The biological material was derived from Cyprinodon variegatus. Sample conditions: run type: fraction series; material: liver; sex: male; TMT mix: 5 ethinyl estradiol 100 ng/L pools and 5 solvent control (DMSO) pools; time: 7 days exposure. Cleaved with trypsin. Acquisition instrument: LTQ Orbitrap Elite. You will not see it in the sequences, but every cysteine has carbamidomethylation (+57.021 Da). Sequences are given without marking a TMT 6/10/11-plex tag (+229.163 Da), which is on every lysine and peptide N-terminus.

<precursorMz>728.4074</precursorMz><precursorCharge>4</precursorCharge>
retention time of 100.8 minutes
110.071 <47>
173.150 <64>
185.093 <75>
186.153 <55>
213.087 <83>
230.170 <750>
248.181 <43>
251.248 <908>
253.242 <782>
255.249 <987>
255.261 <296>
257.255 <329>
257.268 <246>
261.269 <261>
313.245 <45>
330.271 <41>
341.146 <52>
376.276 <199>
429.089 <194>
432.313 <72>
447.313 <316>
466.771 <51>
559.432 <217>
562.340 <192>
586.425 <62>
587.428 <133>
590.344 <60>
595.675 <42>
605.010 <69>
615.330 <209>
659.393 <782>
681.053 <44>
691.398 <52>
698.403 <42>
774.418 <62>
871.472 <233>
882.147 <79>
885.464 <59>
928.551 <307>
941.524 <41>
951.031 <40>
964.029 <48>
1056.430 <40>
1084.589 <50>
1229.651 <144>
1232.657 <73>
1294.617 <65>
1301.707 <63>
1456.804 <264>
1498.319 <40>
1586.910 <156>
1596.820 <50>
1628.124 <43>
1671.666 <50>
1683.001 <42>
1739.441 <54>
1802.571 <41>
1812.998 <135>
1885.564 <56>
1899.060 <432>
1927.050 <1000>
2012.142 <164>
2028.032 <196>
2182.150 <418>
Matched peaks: y1 +K 376.276 | y2 +A 447.313 | y3 +D 562.340 | y4 +P 659.393 | y5 +D 774.418 | y6 +P 871.472 | b1 +K 587.428 | b4 +PED 928.551 | b6 +WD 1229.651 | b6(2+) 615.330 | b7 +K 1586.910 | b9 +PE 1812.998 | b9(3+) 605.010 | b10 +N 1927.050 | b10(2+) 964.029 | b15(2+) 1232.657 | a1 559.432 | a10 1899.060 | int. PEN 341.146 | int. KPEN 698.403 | cleaved tag 230.170
Best candidate: KPEDWDKPENIPDPDAK
How sure: near certain, 99%
Mods: only the fixed ones
Elemental formula: C120[13C]16H212N26[15N]4O39
Intensity explained: 45%
Cleavages seen: 12 of 16
Order taken from the database: P2-D4, W5-D6, P8-E9